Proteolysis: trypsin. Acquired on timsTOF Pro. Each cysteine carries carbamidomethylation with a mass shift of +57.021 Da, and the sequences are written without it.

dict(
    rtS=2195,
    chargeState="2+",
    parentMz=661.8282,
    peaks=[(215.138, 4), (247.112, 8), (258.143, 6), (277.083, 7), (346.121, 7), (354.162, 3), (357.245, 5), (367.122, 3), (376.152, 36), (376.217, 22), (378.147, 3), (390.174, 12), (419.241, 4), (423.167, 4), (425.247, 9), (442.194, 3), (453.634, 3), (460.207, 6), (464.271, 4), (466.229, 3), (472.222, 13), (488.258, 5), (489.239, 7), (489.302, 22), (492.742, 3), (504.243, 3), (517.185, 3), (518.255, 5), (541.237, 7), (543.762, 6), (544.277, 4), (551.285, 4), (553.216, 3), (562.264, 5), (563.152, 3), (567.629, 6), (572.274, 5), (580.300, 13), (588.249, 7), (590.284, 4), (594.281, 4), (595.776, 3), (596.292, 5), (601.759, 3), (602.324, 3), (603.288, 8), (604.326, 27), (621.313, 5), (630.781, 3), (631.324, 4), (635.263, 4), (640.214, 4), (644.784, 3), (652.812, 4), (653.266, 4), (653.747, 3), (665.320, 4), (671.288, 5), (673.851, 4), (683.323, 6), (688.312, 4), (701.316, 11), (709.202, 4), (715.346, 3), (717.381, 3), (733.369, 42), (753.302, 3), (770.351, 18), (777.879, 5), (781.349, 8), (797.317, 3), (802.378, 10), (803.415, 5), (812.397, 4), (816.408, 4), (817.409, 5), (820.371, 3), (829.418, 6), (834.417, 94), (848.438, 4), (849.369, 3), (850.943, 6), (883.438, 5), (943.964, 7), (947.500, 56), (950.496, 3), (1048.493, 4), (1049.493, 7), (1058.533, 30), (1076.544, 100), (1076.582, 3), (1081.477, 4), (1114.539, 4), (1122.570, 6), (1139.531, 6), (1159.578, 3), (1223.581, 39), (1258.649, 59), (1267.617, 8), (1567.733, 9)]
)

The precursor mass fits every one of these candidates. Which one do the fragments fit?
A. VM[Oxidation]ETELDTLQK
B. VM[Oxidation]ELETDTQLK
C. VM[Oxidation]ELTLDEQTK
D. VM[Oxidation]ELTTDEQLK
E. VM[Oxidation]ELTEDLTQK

Answer: E
Per candidate, the matched b and y ions number 8 for A, 9 for B, 10 for C, 9 for D and 13 for E.

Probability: 0.99
Interpreted peaks:
215.138: internal LT
247.112: b(2)
258.143: y(2)-NH3
277.083: internal M[Oxidation]E
346.121: internal TED
376.152: b(3)
376.217: y(3)
489.239: b(4)
489.302: y(4)
572.274: b(5)-H2O
590.284: b(5)
603.288: y(10)-H2O 2+
604.326: y(5)
652.812: precursor-H2O 2+
701.316: b(6)-H2O
733.369: y(6)
770.351: b(7)-CH4SO
816.408: y(7)-H2O
834.417: y(7)
883.438: b(8)-CH4SO
947.500: y(8)
1048.493: b(9)
1058.533: y(9)-H2O
1076.544: y(9)
1159.578: y(10)-CH4SO
1223.581: y(10)